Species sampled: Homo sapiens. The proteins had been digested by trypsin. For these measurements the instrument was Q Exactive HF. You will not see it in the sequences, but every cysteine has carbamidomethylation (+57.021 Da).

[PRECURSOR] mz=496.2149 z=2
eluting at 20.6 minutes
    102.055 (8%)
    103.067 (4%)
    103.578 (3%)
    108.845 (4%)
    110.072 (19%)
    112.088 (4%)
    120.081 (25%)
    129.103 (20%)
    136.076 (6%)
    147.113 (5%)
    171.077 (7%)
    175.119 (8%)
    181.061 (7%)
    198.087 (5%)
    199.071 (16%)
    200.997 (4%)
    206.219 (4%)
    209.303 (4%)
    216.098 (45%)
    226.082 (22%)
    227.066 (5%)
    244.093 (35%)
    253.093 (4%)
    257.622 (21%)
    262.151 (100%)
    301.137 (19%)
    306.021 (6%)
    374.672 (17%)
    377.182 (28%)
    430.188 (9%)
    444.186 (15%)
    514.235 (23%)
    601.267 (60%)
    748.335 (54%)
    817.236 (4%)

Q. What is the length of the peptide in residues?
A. Peptide length = 8 residues.

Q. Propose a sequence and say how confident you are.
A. NEFSHDSR
Reliability: 99%

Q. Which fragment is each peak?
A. 102.055 Imm-E, 110.072 Imm-H, 112.088 Imm-R-NH3, 120.081 Imm-F, 175.119 y1, 216.098 a2, 226.082 b2-H2O, 227.066 b2-NH3, 244.093 b2, 253.093 int. HD, 257.622 y4++, 262.151 y2, 301.137 y5++, 374.672 y6++, 377.182 y3, 430.188 y7-H2O++, 514.235 y4, 601.267 y5, 748.335 y6

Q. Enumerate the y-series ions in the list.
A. y1, y2, y3, y4, y5 and y6.

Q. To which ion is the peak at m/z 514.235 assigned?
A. The peak at m/z 514.235 comes from y4, that is, the last 4 residues (HDSR), charge 1+.

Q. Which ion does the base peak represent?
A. At m/z 262.151 the ion is y2, which denotes the last 2 residues (SR), charge 1+.